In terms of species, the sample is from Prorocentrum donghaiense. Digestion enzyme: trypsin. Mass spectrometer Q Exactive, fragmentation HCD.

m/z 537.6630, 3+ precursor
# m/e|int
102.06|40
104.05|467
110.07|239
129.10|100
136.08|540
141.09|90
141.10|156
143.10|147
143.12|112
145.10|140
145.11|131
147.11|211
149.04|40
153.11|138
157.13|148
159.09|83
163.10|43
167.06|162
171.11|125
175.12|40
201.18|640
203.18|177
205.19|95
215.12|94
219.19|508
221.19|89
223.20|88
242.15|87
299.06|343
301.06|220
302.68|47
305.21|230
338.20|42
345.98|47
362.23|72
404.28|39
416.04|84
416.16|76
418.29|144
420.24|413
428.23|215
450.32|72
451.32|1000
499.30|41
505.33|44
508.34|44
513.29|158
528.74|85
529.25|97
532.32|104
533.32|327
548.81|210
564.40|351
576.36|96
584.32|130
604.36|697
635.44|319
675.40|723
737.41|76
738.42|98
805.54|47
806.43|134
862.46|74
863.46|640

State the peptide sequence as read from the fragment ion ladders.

Precursor m/z = 537.6630, charge = 3+, neutral mass = 1609.967 Da.

With water plus a proton (19.018) as the starting point, the y ladder from the C-terminus reads:
y1 451.32: +432.30 = K(+304.21)
y2 564.40: +113.08 = L/I
y3 635.44: +71.04 = A
y5 805.54: +170.10 = perhaps A + V, or G + L/I (order unknown)
Gap from the last y ion to MH+: 805.43 = a gap, left open

b ions read from the N-terminal end; the starting point is a proton (1.007):
b1 420.24: +419.23 = D with the terminal +304.21
b2 533.32: +113.08 = L/I
b3 604.36: +71.04 = A
b4 675.40: +71.04 = A
b5 806.43: +131.03 = M
b6 863.46: +57.03 = G

b 863.46 plus y 635.44 differs from the neutral mass plus two protons by 113.08 = L/I

(+304.21)-DLAAMGIALK(+304.21) matches; calculated mass 1609.969 Da. Telling L from I takes more than these masses.

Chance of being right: 0.99
Assigned peaks:
y1: 451.32
y2: 564.40
y3: 635.44
y5: 805.54
b1: 420.24
b2: 533.32
b3: 604.36
b4: 675.40
b5: 806.43
b6: 863.46
a2: 505.33
a3: 576.36
internal GI-CO: 143.12
internal GI: 171.11
internal GIA: 242.15
imm. M: 104.05
whole tag: 305.21